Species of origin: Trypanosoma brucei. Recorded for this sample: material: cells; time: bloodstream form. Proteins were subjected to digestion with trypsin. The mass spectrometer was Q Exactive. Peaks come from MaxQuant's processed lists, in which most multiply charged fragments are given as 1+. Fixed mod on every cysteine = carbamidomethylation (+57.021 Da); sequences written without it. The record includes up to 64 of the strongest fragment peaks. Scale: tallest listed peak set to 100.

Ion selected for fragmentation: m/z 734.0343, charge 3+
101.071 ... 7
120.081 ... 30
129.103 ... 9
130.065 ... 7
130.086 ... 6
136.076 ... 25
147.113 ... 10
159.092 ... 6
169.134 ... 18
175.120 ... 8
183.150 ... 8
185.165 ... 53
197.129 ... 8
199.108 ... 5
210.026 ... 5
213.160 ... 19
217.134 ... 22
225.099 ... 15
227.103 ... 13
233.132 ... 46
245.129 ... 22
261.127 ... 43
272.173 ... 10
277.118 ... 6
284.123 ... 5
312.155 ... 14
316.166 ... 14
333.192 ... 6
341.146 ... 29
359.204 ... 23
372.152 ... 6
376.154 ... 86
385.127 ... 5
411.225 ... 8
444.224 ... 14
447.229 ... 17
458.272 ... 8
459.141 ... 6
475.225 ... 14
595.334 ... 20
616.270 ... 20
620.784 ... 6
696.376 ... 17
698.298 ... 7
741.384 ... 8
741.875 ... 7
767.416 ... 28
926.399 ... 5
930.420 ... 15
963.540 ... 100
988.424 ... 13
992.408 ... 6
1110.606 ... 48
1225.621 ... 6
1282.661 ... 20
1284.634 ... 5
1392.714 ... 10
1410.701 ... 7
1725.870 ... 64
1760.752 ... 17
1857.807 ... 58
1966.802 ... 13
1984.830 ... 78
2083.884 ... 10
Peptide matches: {"M[+15.9949]IDVPFAQGDFPVATHVSPR": 0.99}
Mods: oxidation on M1 | Elemental formula: C99H150N26O29S | Error: +1.3 ppm | Bonds covered: 16 of 19 | Protein match: Clathrin heavy chain (Tb10.70.0830, Q38B01) | Location: 252-271 | Species: Trypanosoma brucei | Neutral mass: 2199.081 Da
Ion assignments:
* 963.540 = y9
* 376.154 = b3
* 1725.870 = y16
* 1110.606 = y10
* 233.132 = a2
* 261.127 = b2
* 120.081 = F immonium
* 767.416 = y7
* 359.204 = y3
* 217.134 = internal-PF-CO
* 245.129 = internal-PF
* 616.270 = internal-PFAQGD
* 595.334 = y5
* 1282.661 = y12
* 696.376 = y6
* 447.229 = a4
* 444.224 = internal-PFAQ
* 312.155 = b3-CH4SO
* 316.166 = internal-PFA
* 475.225 = b4
* 1392.714 = y13-H2O
* 272.173 = y2
* 197.129 = b2-CH4SO
* 458.272 = y4
* 411.225 = b4-CH4SO
* 175.120 = y1
* 741.384 = y14^2+
* 1410.701 = y13
* 101.071 = Q immonium
* 1225.621 = y11
* 372.152 = internal-AQGD